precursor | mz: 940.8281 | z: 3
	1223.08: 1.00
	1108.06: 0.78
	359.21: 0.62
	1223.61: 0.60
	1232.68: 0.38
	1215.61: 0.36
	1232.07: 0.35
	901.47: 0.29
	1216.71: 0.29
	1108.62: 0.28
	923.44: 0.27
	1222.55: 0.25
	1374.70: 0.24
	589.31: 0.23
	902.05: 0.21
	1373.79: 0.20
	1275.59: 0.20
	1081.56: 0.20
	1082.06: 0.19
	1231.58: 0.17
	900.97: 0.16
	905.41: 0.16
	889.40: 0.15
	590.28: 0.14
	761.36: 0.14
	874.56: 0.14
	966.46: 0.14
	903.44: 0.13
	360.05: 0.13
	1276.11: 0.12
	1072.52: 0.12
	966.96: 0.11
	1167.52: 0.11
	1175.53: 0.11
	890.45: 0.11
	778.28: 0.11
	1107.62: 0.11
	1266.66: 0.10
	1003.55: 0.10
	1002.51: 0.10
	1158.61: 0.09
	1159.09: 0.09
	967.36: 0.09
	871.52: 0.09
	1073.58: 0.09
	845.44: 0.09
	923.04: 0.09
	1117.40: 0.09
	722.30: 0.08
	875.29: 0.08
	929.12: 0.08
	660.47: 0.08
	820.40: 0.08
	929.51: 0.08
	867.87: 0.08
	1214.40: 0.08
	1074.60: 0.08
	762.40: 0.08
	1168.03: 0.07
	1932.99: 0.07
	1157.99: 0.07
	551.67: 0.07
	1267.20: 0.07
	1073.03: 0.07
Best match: (+304.21)-LEDLQQAISAC(+57.02)ITALQTATESPR
Probability correct: 0.90
Close rivals: none in contention
Modified residues: a TMTpro tag on the N-terminus and carbamidomethylation on C11
Elemental formula: C113[13C]7H203N31[15N]2O42S
Monoisotopic mass: 2819.4660 Da
Precursor mass error: -1.2 ppm
Explained intensity: 51%
Bond coverage: 13 of 22
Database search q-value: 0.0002
Species: Streptomyces formicae
Order not shown by the fragments: L1-Q5, Q6-A7, S9-A10, C11-T13, P22-R23
What each peak is: b20-H2O++ at 1223.08, b18-H2O++ at 1108.06, y3 at 359.21, b8 at 1215.61, b20++ at 1232.07, b8 isotope at 1216.71, y5 at 589.31, b10 at 1373.79, b21++ at 1275.59, b17++ at 1081.56, b14-H2O++ at 900.97, y8 at 889.40, y7 at 761.36, b13++ at 874.56, b15++ at 966.46, b5 at 903.44, y3 isotope at 360.05, b19++ at 1167.52, a6 at 1003.55, y9 at 1002.51, y10 at 1073.58, y6 at 660.47, y7 isotope at 762.40, b19-H2O++ at 1157.99, b7++ at 551.67

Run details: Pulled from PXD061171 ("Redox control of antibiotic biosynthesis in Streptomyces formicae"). The material is from Streptomyces formicae. Sample conditions: material: whole-cell biomass; medium: SFM agar; time: 5 days growth. Cleavage enzyme: trypsin. Note that the data were acquired on Orbitrap Eclipse with CID fragmentation. MS2 resolution: low (0.5 m/z tolerance).